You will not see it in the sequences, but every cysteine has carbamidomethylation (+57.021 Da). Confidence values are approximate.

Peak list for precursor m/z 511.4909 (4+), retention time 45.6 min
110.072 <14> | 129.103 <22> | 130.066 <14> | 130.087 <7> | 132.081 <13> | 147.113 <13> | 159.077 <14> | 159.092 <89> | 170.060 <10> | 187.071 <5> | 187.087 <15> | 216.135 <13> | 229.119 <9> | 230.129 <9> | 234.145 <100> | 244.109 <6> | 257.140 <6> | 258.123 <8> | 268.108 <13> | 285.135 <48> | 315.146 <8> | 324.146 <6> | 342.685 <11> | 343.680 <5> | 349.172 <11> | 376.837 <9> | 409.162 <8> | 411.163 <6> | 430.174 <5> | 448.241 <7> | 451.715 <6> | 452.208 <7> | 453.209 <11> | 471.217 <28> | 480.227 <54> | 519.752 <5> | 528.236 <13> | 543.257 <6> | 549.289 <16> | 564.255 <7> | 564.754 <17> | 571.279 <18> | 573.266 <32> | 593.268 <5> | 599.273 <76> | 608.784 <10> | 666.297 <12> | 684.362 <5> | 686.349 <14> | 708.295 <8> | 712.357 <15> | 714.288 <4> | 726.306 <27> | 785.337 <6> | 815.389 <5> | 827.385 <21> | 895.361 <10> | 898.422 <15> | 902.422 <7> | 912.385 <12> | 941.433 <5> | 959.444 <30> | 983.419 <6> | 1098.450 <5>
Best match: FHWGAIDAWGSEHTVDSK, probability 99%
PTMs: none | Formula: C93H127N25O28 | Mass error: +3.1 ppm | Explained intensity: 82% | Protein: Carbonic anhydrase 5B, mitochondrial (CA5B, Q9Y2D0) | Species: Homo sapiens | Measured neutral mass: 2041.934 Da
Fragment matches: {"147.113": "y_1", "234.145": "y_2", "349.172": "y_3", "448.241": "y_4", "549.289": "y_5", "686.349": "y_6", "343.680": "y_6++", "815.389": "y_7", "902.422": "y_8", "451.715": "y_8++", "959.444": "y_9", "480.227": "y_9++", "573.266": "y_10++", "608.784": "y_11++", "666.297": "y_12++", "285.135": "b_2", "471.217": "b_3", "528.236": "b_4", "599.273": "b_5", "712.357": "b_6", "827.385": "b_7", "898.422": "b_8", "129.103": "y_1-H2O", "130.087": "y_1-NH3", "216.135": "y_2-H2O", "941.433": "y_9-H2O", "564.255": "y_10-H2O++", "564.754": "y_10-NH3++", "257.140": "a_2", "571.279": "a_5", "684.362": "a_6", "159.077": "internal DA-CO", "187.071": "internal DA", "229.119": "internal ID", "230.129": "internal AW-CO", "244.109": "internal WG", "258.123": "internal AW", "315.146": "internal WGA", "324.146": "internal HW", "411.163": "internal GSEH", "430.174": "internal DAWG", "452.208": "internal HWGA", "453.209": "internal HTVD", "110.072": "immonium H", "159.092": "immonium W"}

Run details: Origin (species): Homo sapiens. Tandem mass spectra were obtained by HCD.